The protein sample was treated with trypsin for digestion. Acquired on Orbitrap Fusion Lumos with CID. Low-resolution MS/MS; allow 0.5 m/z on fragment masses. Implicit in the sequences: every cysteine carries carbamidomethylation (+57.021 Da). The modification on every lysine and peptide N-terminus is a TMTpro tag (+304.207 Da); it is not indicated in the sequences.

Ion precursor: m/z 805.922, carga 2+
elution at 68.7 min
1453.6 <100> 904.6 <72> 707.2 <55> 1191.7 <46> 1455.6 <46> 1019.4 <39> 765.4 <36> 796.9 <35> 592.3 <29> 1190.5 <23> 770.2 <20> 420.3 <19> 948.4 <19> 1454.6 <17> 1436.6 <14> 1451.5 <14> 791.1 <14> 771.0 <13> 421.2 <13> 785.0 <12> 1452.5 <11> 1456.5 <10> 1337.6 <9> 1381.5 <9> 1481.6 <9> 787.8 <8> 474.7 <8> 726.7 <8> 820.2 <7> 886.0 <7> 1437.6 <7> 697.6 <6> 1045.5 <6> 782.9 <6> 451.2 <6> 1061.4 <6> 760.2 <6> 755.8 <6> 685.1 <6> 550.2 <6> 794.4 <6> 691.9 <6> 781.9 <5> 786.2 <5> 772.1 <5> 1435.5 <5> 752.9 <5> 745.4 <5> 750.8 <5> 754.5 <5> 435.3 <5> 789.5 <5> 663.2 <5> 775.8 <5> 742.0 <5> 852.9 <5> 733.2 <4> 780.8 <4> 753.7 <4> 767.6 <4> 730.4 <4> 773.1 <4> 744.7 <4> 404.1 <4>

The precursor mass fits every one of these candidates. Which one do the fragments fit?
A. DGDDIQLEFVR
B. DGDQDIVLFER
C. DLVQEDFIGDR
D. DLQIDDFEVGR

Choose A, DGDDIQLEFVR.

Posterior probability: 99%
Ions assigned: y(3)-NH3 404.1, b(1) 420.3, y(4) 550.2, b(3) 592.3, y(5) 663.2, b(4) 707.2, y(6) 791.1, parent-H2O++ 796.9, b(5) 820.2, y(7) 904.6, b(6) 948.4, y(8) 1019.4, b(7) 1061.4, b(8) 1190.5, y(10) 1191.7, b(9) 1337.6, b(10) 1436.6, b(10) M+1 1437.6